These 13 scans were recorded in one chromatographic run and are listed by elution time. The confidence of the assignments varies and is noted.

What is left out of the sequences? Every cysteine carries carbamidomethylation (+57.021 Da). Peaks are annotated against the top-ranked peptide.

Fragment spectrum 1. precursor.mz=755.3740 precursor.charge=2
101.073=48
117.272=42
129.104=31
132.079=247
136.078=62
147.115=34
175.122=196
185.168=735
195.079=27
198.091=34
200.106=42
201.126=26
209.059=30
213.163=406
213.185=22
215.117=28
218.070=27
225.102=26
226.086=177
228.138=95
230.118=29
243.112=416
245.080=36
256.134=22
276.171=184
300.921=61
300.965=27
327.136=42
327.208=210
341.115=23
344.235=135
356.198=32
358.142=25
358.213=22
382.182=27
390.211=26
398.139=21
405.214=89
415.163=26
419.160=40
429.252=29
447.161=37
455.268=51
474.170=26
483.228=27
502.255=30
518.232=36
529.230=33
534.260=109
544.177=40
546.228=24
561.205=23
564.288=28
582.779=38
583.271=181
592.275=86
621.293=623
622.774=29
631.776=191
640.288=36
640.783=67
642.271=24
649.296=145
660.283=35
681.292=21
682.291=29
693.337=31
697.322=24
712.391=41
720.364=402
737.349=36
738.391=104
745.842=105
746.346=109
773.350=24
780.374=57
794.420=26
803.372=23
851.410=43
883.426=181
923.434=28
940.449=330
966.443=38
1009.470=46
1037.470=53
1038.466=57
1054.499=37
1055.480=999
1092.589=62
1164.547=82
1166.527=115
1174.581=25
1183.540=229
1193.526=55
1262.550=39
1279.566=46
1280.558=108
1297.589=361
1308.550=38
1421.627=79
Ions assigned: Q immonium 101.073 | Y immonium 136.078 | y1 175.122 | a2 185.168 | b2 213.163 | internal-NQ-CO 215.117 | internal-IN 228.138 | internal-NQ 243.112 | y2 276.171 | b3 327.208 | internal-INQ 356.198 | internal-NQN[Deamidated] 358.142 | y3 405.214 | internal-NQN[Deamidated]G 415.163 | b4 455.268 | y4 534.260 | y10-H2O 2+ 583.271 | y10 2+ 592.275 | y5 621.293 | y11-H2O 2+ 640.288 | y11-NH3 2+ 640.783 | y11 2+ 649.296 | y12-NH3 2+ 697.322 | y6 720.364 | y7 883.426 | y8 940.449 | y9-H2O 1037.470 | y9-H2O M+1 1038.466 | y9 1055.480 | y10 1183.540 | y11-H2O 1279.566 | y11-NH3 1280.558 | y11 1297.589
Plausible peptides: {"VINQN[Deamidated]GYVSEETR": 0.99}
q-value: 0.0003

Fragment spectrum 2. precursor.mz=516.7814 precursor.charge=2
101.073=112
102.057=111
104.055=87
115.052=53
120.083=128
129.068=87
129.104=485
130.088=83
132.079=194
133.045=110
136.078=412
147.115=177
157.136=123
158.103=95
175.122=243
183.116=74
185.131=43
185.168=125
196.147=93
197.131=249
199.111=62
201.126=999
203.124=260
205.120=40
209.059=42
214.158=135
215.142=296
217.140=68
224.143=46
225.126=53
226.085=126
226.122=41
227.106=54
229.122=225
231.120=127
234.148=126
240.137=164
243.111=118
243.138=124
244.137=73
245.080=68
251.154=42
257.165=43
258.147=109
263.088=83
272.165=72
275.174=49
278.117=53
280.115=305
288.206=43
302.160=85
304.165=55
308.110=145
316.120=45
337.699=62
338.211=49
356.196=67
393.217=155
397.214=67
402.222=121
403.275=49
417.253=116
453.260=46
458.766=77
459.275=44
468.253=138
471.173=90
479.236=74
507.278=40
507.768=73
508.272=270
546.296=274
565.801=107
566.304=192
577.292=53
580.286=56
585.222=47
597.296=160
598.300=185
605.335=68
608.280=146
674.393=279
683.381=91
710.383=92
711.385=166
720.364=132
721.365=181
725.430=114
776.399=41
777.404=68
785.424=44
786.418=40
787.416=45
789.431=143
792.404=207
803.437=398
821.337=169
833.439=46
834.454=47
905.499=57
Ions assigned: E immonium 102.057 | y1 175.122 | a2 201.126 | b2 229.122 | y2 304.165 | y5 2+ 337.699 | y6-H2O 2+ 393.217 | y6 2+ 402.222 | y3 417.253 | y7 2+ 458.766 | b4-H2O 468.253 | p-H2O 2+ 507.278 | p-NH3 2+ 507.768 | p-NH3 2+ M+1 508.272 | y4 546.296 | b5-H2O 597.296 | b5-H2O M+1 598.300 | y5 674.393 | b6-H2O 710.383 | b6-H2O M+1 711.385 | y6-H2O 785.424 | y6-NH3 786.418 | y6-NH3 M+1 787.416 | y6 803.437
Plausible peptides: {"DIEKELER picked at isotope +1": 0.99}
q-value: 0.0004

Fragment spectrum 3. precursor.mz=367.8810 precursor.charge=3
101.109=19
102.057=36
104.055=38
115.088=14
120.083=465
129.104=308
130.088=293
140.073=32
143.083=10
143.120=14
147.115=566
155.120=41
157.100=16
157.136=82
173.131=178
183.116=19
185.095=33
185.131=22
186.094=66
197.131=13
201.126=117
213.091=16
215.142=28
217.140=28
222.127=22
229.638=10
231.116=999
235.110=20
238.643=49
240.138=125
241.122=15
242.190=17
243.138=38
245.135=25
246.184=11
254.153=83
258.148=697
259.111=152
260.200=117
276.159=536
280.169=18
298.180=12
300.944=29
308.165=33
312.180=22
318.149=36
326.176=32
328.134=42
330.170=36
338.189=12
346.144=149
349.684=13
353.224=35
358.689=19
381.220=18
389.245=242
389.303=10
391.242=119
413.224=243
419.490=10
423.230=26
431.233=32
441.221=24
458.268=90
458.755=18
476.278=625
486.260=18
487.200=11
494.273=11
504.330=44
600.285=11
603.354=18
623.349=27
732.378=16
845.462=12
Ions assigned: K immonium 101.109 | y1-H2O 129.104 | y1-NH3 130.088 | y1 147.115 | a2 157.136 | b2 185.131 | y2 246.184 | y7 2+ 423.230 | y8 2+ 458.755 | y9 2+ 494.273 | y6 732.378 | y7 845.462
Plausible peptides: {"IAALDHYAVK picked at isotope +1": 0.80}

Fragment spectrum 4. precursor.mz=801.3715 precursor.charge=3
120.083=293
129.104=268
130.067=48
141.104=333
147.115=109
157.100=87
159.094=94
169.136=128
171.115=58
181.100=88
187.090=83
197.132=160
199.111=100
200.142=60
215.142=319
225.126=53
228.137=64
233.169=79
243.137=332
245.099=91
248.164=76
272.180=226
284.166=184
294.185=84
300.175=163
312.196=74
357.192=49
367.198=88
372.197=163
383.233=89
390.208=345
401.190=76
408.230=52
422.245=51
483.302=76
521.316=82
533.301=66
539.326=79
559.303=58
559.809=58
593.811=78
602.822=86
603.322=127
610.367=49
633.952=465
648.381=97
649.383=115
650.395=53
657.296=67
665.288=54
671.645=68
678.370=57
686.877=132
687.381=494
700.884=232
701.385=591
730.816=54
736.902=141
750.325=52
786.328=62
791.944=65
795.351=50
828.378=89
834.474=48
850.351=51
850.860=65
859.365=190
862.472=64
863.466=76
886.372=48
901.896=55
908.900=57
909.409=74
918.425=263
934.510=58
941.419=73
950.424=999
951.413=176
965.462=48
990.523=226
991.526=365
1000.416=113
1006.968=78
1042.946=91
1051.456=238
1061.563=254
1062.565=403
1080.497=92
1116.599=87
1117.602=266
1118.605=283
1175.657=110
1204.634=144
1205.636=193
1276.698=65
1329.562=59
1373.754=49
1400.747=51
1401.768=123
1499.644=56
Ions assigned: W immonium 159.094 | a2 272.180 | b2 300.175 | b3 357.192 | y5 657.296 | y11 2+ 665.288 | y12 2+ 730.816 | y13-NH3 2+ 786.328 | p-NH3 3+ 795.351 | y14-H2O 2+ 850.351 | y14-NH3 2+ 850.860 | y14 2+ 859.365 | y7 886.372 | y15 2+ 908.900 | y15 2+ M+1 909.409 | b16 2+ 941.419 | y8 1000.416 | y18-NH3 2+ 1042.946 | y18 2+ 1051.456 | y11 1329.562
Plausible peptides: {"LWGNNVEQMSEINNDHCNAR picked at isotope +1": 0.85}
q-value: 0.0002

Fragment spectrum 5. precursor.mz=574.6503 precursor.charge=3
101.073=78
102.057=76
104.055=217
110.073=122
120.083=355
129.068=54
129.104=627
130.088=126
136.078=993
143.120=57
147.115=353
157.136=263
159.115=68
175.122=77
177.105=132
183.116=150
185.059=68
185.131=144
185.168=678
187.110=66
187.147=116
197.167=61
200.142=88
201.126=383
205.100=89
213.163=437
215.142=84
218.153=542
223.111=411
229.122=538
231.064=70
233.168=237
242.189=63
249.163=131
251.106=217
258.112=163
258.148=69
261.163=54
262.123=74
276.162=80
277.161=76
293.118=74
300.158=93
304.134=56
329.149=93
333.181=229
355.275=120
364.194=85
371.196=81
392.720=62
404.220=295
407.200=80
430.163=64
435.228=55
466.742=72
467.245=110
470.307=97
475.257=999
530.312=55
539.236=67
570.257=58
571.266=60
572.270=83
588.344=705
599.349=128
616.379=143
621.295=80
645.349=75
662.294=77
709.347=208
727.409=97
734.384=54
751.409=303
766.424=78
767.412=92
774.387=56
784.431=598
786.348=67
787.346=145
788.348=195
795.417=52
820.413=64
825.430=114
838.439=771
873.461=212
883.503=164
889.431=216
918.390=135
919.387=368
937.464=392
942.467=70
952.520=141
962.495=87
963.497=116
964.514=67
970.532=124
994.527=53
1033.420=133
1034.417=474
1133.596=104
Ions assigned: Q immonium 101.073 | E immonium 102.057 | y1-H2O 129.104 | y1-NH3 130.088 | Y immonium 136.078 | y1 147.115 | internal-IA-CO 157.136 | internal-VS-CO 159.115 | internal-IA 185.131 | internal-VS 187.110 | y2-H2O 200.142 | y2-NH3 201.126 | y2 218.153 | internal-SY-CO 223.111 | internal-LD 229.122 | b2 242.189 | internal-YI-CO 249.163 | internal-SY 251.106 | internal-EQ 258.112 | internal-YI 277.161 | internal-AADA 329.149 | y3 333.181 | b3 355.275 | internal-SYI 364.194 | internal-IAAD 371.196 | b7 2+ 392.720 | y4 404.220 | internal-GVSY 407.200 | internal-DEQG 430.163 | internal-SYIA 435.228 | b4 470.307 | y5 475.257 | y6 588.344 | b5 599.349 | b6 727.409 | y7-NH3 734.384 | y7 751.409 | b7-H2O 766.424 | b7 784.431 | y8 838.439 | b8 883.503 | b9-H2O 952.520 | b9 970.532 | y10 994.527 | b10 1133.596
Plausible peptides: {"KLLDEQGVSYIAADAK picked at isotope +1": 0.99}
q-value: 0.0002

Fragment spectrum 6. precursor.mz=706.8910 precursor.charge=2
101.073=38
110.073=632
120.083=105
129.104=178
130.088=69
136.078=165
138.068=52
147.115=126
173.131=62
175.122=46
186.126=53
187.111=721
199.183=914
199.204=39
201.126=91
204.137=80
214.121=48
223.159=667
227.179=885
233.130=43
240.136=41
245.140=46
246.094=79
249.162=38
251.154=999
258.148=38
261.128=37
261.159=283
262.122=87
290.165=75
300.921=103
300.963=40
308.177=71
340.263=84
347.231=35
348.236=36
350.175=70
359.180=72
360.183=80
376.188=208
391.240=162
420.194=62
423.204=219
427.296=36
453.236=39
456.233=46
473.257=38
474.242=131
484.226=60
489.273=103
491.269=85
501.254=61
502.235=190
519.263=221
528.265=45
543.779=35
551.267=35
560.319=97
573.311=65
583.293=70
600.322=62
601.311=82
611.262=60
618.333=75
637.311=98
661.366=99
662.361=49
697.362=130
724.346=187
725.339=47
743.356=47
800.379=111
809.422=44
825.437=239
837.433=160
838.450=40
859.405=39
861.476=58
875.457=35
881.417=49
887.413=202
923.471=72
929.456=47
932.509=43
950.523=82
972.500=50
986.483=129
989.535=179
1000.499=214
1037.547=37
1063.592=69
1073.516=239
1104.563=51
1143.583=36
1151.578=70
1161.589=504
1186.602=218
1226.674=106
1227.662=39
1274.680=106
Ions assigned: H immonium 110.073 | Y immonium 136.078 | y2 187.111 | a2 199.183 | b2 227.179 | internal-LSG-H2O 240.136 | internal-LSG 258.148 | internal-GHI 308.177 | b3 340.263 | y3 350.175 | b4 427.296 | y10-H2O 2+ 456.233 | y12-H2O 2+ 528.265 | y5 600.322 | b14 2+ 662.361 | y10 929.456 | b11-H2O 932.509 | b11 950.523 | y11 986.483 | b12 1063.592 | y12 1073.516 | y13 1186.602 | b13 1226.674
Plausible peptides: {"IILSGGGTGGHIYPA": 0.80, "LLISGGGTGGHIYPA": 0.20}

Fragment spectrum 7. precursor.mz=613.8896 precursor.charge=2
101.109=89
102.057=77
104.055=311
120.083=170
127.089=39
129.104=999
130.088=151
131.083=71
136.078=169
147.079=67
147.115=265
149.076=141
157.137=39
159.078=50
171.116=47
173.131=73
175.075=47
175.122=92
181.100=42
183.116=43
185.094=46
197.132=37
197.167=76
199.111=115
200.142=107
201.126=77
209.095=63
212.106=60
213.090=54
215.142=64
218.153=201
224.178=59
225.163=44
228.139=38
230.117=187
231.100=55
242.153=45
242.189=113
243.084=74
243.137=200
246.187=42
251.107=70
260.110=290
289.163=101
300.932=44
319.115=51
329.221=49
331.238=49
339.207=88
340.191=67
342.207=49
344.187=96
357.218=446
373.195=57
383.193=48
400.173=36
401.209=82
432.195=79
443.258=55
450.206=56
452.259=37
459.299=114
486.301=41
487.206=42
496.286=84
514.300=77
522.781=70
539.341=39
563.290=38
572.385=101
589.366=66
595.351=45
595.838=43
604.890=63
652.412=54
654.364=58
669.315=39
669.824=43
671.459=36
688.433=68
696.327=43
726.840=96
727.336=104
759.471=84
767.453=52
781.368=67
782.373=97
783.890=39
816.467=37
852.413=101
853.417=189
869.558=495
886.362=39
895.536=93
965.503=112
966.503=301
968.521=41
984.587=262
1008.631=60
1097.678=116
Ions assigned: a1 101.109 | y1-H2O 129.104 | y1-NH3 130.088 | y1 147.115 | y2-H2O 200.142 | y2-NH3 201.126 | y2 218.153 | b2-H2O 224.178 | b2-NH3 225.163 | internal-LGA 242.153 | b2 242.189 | a3 329.221 | y3 331.238 | b3-H2O 339.207 | b3-NH3 340.191 | b3 357.218 | y5 459.299 | y6 572.385 | y7 671.459 | y9 869.558 | b9 895.536 | y10 984.587 | b10 1008.631 | y11 1097.678
Plausible peptides: {"KLDPTVLGALAK picked at isotope +1": 0.99}
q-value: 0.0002

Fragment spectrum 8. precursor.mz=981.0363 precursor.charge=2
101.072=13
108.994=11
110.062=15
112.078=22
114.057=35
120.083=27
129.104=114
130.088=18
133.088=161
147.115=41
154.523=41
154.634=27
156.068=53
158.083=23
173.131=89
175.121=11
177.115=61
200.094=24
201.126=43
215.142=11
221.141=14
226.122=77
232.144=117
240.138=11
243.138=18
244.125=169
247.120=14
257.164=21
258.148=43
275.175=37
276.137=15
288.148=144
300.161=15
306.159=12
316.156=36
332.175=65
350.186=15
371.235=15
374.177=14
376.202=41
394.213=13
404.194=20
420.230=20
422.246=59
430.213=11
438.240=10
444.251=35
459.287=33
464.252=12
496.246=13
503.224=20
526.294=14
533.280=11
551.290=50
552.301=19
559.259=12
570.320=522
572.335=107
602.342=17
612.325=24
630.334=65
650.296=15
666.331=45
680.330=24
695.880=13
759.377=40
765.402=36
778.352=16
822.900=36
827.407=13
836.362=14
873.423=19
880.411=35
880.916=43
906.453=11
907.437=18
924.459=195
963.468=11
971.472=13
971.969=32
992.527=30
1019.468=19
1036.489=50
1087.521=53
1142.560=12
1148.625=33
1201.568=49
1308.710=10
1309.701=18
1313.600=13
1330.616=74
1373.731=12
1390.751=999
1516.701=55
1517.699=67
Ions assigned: y1 175.121 | y2 232.144 | internal-LEG 300.161 | y4 404.194 | b10-NH3 2+ 533.280 | b5-H2O 552.301 | y12-H2O 2+ 630.334 | y6 666.331 | y13 2+ 695.880 | y7 765.402 | y9 992.527 | y11 1148.625 | y13-NH3 1373.731 | y13 1390.751
Plausible peptides: {"ENLGRLEGVNLVYVGDGR picked at isotope +1": 0.60}

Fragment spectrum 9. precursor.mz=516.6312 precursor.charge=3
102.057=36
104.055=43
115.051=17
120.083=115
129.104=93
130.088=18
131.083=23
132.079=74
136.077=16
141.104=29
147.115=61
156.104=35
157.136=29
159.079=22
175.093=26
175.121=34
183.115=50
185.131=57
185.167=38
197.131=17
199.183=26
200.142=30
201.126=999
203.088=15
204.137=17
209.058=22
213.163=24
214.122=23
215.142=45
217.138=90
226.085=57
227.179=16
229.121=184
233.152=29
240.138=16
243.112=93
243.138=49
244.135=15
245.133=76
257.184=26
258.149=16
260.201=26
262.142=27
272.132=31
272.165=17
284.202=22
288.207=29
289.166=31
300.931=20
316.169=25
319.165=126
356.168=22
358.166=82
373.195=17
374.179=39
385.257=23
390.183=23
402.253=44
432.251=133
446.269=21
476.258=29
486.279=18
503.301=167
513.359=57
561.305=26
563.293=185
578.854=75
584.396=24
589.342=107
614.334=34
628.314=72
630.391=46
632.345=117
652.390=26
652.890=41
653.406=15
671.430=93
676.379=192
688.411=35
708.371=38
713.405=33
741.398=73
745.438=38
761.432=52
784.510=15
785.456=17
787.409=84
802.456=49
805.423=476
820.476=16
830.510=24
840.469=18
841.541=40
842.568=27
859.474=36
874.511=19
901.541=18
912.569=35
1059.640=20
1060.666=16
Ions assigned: E immonium 102.057 | F immonium 120.083 | y1 175.121 | b2-H2O 240.138 | b2 258.149 | y2 289.166 | y3 402.253 | b4 476.258 | y4-NH3 486.279 | y4 503.301 | b5 589.342 | y5-H2O 614.334 | y5 632.345 | b6 688.411 | b7 802.456 | y7 859.474
Plausible peptides: {"KEFAIVNLETLNR picked at isotope +1": 0.90}
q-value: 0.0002

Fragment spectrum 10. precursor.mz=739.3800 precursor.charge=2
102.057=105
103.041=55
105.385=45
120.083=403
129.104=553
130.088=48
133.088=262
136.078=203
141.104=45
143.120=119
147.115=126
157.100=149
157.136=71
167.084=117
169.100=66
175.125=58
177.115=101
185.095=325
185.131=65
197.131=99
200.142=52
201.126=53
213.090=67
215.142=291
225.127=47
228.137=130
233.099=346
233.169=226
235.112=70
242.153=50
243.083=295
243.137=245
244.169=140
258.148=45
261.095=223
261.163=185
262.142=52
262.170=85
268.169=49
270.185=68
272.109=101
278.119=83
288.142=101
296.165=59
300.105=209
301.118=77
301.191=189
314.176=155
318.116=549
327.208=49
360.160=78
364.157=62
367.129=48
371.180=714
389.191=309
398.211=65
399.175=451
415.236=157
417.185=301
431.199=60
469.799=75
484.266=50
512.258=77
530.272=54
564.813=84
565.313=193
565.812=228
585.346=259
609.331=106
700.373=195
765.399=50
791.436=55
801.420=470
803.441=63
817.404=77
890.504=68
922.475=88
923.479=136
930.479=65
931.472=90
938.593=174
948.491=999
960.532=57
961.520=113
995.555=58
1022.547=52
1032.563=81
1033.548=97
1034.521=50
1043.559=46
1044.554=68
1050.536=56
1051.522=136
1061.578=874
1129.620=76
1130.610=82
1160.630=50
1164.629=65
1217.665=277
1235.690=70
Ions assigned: a1 102.057 | F immonium 120.083 | y1-H2O 129.104 | y1-NH3 130.088 | y1 147.115 | internal-GV 157.100 | internal-LN-CO 200.142 | internal-LN 228.137 | a2 233.099 | internal-IF-CO 233.169 | b2-H2O 243.083 | y2 244.169 | b2 261.095 | internal-IF 261.163 | internal-GVI 270.185 | internal-MGV 288.142 | b3-H2O 300.105 | y3 301.191 | b3 318.116 | internal-FTN[Deamidated] 364.157 | a4 389.191 | y4-NH3 398.211 | b4-H2O 399.175 | y4 415.236 | b4 417.185 | b5-H2O 512.258 | b5 530.272 | y6 585.346 | y12 2+ 609.331 | y7 700.373 | y8 801.420 | y9-H2O 930.479 | y9-NH3 931.472 | y9 948.491 | y10-H2O 1043.559 | y10-NH3 1044.554 | y10 1061.578 | y12 1217.665
Plausible peptides: {"EMGVIFTN[Deamidated]GLNGPK": 0.99}
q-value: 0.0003

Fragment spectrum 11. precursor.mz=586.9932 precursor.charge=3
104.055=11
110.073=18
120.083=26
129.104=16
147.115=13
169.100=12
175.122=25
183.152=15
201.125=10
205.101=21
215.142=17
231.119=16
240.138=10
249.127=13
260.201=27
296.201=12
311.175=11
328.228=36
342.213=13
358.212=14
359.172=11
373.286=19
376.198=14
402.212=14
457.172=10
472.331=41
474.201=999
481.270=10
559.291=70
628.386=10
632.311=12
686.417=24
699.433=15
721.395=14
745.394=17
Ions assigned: M immonium 104.055 | F immonium 120.083 | y1-H2O 129.104 | y1 147.115 | b2 205.101 | y3 358.212 | y15 3+ 481.270 | y6 628.386 | y15 2+ 721.395
Plausible peptides: {"FGLPAAAMAMVAAAKPNK": 0.85}
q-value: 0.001

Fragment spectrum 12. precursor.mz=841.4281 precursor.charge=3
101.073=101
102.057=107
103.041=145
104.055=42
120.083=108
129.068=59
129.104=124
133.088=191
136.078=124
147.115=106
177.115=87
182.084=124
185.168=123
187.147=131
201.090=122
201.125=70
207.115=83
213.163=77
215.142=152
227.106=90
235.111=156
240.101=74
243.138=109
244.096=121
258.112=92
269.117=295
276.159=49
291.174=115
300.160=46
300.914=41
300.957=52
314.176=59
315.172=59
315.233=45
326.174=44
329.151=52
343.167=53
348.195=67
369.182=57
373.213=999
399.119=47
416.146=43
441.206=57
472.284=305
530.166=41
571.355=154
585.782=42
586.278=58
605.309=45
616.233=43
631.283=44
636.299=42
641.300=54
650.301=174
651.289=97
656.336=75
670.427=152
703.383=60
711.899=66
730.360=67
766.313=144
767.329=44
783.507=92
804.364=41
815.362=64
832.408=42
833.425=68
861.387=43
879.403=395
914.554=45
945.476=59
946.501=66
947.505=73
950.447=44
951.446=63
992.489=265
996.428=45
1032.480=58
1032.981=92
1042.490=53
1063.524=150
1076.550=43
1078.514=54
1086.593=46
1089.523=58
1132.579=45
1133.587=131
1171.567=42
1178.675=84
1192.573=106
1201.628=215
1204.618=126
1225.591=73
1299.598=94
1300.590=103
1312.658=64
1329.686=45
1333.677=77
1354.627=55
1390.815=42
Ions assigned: Q immonium 101.073 | E immonium 102.057 | M immonium 104.055 | F immonium 120.083 | y1-H2O 129.104 | y1 147.115 | b2-NH3 227.106 | y2 276.159 | internal-IAE 314.176 | internal-VPE 326.174 | internal-AEQ 329.151 | y3 373.213 | internal-QN[Deamidated]GD 416.146 | y4 472.284 | y5 571.355 | b5 651.289 | y12-H2O 2+ 656.336 | y6 670.427 | b6 766.313 | y7 783.507 | b14 2+ 804.364 | b7-H2O 861.387 | b7 879.403 | y8 914.554 | b8 992.489 | b9 1063.524 | y10 1086.593 | b10 1192.573 | y11 1201.628 | y12-NH3 1312.658 | y12 1329.686
Plausible peptides: {"KDEFMDIIAEQN[Deamidated]GDMLVVVPEK picked at isotope +1": 0.90}

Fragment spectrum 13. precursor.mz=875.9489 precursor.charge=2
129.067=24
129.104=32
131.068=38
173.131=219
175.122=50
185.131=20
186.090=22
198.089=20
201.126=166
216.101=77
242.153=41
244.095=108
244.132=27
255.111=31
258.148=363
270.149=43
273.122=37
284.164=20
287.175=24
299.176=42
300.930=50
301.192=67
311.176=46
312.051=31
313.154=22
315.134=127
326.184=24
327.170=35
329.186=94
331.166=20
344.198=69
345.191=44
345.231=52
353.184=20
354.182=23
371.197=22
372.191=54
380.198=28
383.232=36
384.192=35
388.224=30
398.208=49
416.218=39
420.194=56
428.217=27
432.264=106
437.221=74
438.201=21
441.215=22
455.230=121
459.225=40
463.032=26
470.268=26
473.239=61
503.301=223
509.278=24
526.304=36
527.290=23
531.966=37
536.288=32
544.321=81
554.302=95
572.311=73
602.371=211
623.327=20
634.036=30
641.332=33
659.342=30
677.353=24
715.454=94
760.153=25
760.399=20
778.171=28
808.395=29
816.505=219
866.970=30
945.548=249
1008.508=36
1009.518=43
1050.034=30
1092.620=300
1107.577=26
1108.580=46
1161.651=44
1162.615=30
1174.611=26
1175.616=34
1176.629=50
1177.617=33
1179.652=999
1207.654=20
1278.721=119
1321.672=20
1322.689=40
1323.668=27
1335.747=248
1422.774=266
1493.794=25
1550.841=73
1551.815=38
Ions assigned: y1-H2O 129.104 | a2 216.101 | b2 244.095 | b3 315.134 | b4 428.217 | y10 2+ 554.302 | y6-H2O 659.342 | y6 677.353 | y7 808.395 | y9 1008.508 | y9 M+1 1009.518 | y10 1107.577 | y10 M+1 1108.580 | y12 1321.672
Plausible peptides: {"NEAIDVVTVMNSLESK picked at isotope +2": 0.45}

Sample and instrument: The digestion used trypsin. Fragmentation: HCD; instrument: Q Exactive HF-X.